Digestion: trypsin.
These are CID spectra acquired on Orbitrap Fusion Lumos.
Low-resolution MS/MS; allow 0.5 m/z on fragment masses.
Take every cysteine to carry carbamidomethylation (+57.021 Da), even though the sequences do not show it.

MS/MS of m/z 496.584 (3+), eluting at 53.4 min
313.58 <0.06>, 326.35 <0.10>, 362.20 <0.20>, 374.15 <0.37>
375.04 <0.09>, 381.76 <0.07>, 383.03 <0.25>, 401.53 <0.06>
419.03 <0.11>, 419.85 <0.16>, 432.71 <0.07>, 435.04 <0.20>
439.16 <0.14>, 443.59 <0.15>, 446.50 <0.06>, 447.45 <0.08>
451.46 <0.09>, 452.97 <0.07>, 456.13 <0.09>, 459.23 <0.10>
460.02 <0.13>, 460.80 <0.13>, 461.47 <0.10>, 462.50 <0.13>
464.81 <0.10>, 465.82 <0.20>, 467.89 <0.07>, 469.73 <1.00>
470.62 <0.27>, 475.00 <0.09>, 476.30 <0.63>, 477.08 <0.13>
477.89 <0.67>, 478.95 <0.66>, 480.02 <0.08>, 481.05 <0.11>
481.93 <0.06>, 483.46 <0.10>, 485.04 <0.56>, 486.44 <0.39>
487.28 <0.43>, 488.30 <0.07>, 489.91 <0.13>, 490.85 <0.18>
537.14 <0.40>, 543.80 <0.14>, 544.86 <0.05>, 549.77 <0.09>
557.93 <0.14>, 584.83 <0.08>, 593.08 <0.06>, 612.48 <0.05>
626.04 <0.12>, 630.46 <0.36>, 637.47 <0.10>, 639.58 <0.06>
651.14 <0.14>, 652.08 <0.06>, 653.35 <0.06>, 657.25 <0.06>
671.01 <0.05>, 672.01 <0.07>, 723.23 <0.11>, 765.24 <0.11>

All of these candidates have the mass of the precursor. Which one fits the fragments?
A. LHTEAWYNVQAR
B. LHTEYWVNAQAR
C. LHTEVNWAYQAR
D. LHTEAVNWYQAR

(D)
Matched b and y ion counts: 5 for A, 5 for B, 6 for C and 13 for D.

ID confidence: 0.98
Assignments:
y3: 374.15
y4: 537.14
y5: 723.23
y6^2+: 419.03
b4: 481.05
b6: 651.14
b6^2+: 326.35
b7: 765.24
b7^2+: 383.03
b8^2+: 476.30
b9^2+: 557.93
b11^2+: 657.25
y3 13C: 375.04
b6 13C: 652.08